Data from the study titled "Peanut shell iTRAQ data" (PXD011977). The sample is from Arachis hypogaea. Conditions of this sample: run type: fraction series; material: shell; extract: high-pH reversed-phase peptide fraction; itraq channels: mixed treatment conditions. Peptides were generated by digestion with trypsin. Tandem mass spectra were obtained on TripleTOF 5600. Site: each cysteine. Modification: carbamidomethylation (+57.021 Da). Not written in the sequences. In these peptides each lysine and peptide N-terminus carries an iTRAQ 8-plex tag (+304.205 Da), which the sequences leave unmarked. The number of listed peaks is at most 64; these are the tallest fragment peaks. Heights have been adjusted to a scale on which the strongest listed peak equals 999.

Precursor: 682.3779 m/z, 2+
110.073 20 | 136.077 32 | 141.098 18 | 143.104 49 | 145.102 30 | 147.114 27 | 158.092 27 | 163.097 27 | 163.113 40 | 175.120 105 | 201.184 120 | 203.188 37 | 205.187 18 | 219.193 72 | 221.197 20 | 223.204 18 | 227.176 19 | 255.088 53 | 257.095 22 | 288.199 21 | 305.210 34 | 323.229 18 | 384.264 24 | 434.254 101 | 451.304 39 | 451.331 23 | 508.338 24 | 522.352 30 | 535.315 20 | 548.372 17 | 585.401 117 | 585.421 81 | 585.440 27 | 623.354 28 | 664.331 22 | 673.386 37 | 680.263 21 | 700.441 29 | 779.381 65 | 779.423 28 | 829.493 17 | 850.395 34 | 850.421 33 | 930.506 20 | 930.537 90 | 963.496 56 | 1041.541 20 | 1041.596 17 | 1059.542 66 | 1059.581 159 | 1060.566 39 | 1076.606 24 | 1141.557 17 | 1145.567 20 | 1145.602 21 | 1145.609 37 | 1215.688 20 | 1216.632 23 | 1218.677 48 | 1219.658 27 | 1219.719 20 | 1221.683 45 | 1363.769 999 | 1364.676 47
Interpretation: ETEDALLLR (confident, 99%)
PTMs: only the fixed ones; Theoretical neutral mass: 1362.7661 Da; Share of listed intensity explained: 22%; Stretches of unproven order: none
Assignments:
y1-NH3	158.092
y1	175.120
y2	288.199
y3-NH3	384.264
b1	434.254
b2	535.315
y5	585.401
precursor-H2O++	673.386
y6	700.441
b4	779.381
y7	829.493
b5	850.421
y8	930.537
b6	963.496
b7	1076.606